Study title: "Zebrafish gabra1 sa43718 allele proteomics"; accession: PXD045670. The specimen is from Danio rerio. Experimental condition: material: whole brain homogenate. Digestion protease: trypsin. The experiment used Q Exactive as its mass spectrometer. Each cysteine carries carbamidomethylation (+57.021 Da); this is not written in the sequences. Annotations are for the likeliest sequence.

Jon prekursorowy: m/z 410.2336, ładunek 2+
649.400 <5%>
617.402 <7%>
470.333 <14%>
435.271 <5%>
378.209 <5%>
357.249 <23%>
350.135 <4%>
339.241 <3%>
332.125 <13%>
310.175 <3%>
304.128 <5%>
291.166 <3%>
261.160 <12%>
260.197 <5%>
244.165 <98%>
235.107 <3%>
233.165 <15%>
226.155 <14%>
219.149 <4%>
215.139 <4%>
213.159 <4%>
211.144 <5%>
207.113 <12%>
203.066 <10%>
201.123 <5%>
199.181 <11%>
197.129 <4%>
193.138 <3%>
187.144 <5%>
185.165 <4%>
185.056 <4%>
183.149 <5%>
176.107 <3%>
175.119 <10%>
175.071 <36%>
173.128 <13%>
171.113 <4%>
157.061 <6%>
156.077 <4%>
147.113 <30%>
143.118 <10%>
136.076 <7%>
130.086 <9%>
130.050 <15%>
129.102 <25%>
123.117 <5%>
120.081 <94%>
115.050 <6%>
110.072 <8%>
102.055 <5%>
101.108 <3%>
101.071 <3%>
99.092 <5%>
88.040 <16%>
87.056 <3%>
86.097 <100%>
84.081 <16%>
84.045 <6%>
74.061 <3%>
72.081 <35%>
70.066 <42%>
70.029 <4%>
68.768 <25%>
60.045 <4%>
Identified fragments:
ion	m/z
y1	147.11
y2	244.17
y3	357.25
y4	470.33
y5	617.40
b2	203.07
b3	350.14
y1-H2O	129.10
y1-NH3	130.09
y2-H2O	226.16
y3-H2O	339.24
b2-H2O	185.06
b3-H2O	332.13
a1	88.04
a2	175.07
internal-LP-CO	183.15
internal-SF-CO	207.11
internal-LP	211.14
internal-FI-CO	233.17
internal-SF	235.11
internal-FI	261.16
imm S	60.05
imm P	70.07
imm K-NH3	84.08
imm L/I	86.10
imm K	101.11
imm F	120.08
Sequences that fit: {"DSFILPK": 0.99}
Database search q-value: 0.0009
From protein: Uroporphyrinogen decarboxylase (urod, Q9PTS2)
Neutral mass: 818.453 Da
Order not fixed by the main ion series: D1-S2